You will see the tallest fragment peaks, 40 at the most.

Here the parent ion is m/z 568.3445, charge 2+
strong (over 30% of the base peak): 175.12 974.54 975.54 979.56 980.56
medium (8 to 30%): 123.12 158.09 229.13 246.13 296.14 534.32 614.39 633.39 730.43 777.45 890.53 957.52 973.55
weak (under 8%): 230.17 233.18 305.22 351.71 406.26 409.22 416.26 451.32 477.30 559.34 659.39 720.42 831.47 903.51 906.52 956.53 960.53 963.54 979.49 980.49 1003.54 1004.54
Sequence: [TMTpro]-TAGVSGLAR
Confidence: 99%
Modified residues: a TMTpro tag on the N-terminus
Chemical formula: C42[13C]7H87N13[15N]2O15
Calculated mass: 1134.6682 Da
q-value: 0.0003
Residues whose order the peaks leave open: none
Fragment annotation: y1-NH3+ 158.09, y1+ 175.12, y2-NH3+ 229.13, whole tag 305.22, b1+ 406.26, y4+ 416.26, b2+ 477.30, b3+ 534.32, p-H2O++ 559.34, b4+ 633.39, y7+ 659.39, b5+ 720.42, y8+ 730.43, b6+ 777.45, b7+ 890.53

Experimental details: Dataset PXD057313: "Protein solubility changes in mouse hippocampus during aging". The sample originates from Mus musculus. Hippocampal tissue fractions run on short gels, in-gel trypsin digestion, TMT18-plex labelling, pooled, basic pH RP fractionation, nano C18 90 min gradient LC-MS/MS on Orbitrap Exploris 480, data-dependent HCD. Sample details: run type: fraction series; material: hippocampus; fraction: 40. Proteins were proteolysed with trypsin. Instrument: Orbitrap Exploris 480; fragmentation: HCD.